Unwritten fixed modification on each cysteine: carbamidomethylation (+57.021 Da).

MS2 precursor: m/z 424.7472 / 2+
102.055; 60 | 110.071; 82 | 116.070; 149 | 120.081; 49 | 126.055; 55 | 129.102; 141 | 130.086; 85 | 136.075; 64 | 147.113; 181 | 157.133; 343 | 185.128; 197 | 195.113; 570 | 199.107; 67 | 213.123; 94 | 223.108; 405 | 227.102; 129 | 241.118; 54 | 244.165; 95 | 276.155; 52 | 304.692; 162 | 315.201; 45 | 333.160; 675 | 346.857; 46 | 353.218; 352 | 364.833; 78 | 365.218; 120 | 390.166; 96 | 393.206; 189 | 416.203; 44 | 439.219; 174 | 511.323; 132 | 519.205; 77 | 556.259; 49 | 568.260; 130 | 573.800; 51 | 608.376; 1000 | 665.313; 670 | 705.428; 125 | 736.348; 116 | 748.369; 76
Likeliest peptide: (ac)-TPPPVAPK
Posterior probability: 99%
Mods: acetylation on the N-terminus | Formula: C40H65N9O11 | Matched intensity: 43% | Bonds covered: 6 of 7 | Residues the ladder does not order: P4-V5
Assignments: 608.38 (y6), 223.11 (b2-H2O), 353.22 (y7++), 147.11 (y1), 304.69 (y6++), 116.07 (a1), 129.10 (y1-H2O), 511.32 (y5), 705.43 (y7), 365.22 (int(PPVA)), 244.17 (y2), 213.12 (a2), 130.09 (y1-NH3), 241.12 (b2), 315.20 (y3)

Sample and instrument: The biological material was derived from Homo sapiens. Protein cleavage by trypsin. Tandem mass spectra were obtained by HCD.